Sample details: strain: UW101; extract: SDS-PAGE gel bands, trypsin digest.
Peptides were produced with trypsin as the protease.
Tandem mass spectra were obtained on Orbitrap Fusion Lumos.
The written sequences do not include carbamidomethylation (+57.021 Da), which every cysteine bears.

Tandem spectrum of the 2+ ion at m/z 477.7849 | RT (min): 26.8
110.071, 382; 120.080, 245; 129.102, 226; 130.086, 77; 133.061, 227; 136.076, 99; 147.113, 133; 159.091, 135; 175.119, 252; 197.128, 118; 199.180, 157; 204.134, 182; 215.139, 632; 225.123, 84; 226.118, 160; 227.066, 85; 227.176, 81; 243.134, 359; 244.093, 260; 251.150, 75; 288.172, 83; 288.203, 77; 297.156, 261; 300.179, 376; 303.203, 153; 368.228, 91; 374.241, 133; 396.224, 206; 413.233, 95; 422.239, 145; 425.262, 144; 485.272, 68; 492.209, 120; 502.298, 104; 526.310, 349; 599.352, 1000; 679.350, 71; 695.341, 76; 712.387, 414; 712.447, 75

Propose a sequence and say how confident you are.
EIIPQAVGK
Match confidence: 99%

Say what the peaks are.
129.102 (y1-18), 130.086 (y1-17), 147.113 (y1), 199.180 (internal-II-28), 204.134 (y2), 215.139 (a2), 225.123 (b2-18), 226.118 (internal-PQ), 227.176 (internal-II), 243.134 (b2), 297.156 (internal-PQA), 300.179 (y6(2+)), 303.203 (y3), 374.241 (y4), 396.224 (internal-PQAV), 485.272 (y5-17), 502.298 (y5), 599.352 (y6)

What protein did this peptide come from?
Glucose-1-phosphate adenylyltransferase (Fjoh_2743, A5FG97), residues 235 to 243.

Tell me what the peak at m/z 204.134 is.
The peak at m/z 204.134 is the ion y2, which here means the last 2 residues (GK), charge 1+.

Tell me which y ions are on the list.
y1, y2, y3, y4, y5 and y6.